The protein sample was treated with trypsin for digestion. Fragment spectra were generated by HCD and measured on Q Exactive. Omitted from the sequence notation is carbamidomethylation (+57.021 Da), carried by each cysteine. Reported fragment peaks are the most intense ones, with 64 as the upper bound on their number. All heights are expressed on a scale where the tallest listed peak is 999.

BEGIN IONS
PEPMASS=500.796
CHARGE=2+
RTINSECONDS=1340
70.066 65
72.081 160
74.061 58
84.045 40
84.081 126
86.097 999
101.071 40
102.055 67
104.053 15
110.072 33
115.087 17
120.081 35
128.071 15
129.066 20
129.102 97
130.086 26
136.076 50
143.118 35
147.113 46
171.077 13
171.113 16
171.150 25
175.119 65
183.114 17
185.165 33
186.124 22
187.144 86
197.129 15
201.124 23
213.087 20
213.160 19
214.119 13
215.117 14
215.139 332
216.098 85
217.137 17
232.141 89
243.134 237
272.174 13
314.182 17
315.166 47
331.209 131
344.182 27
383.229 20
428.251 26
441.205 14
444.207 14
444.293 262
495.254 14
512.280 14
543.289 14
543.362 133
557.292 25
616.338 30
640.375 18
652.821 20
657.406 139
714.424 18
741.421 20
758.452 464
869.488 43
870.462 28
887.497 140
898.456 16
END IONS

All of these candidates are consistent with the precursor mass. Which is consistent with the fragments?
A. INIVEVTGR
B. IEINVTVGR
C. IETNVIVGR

C fits best. In terms of matched b and y ions, the counts are 3 for A, 6 for B and 11 for C.

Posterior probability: 0.99
What each peak is: 86.10 = imm(L/I), 758.45 = y7, 215.14 = a2, 444.29 = y4, 243.13 = b2, 72.08 = imm(V), 887.50 = y8, 657.41 = y6, 543.36 = y5, 331.21 = y3, 232.14 = y2, 216.10 = TN internal, 102.06 = imm(E), 175.12 = y1, 74.06 = imm(T), 315.17 = TNV internal, 869.49 = y8-H2O, 84.05 = imm(E-H2O), 185.17 = VI-CO internal, 870.46 = y8-NH3, 344.18 = b3, 428.25 = TNVI internal, 557.29 = b5, 186.12 = NV-CO internal, 741.42 = y7-NH3, 213.16 = VI internal, 640.38 = y6-NH3, 314.18 = y3-NH3, 215.12 = y2-NH3, 444.21 = ETNV internal, 214.12 = NV internal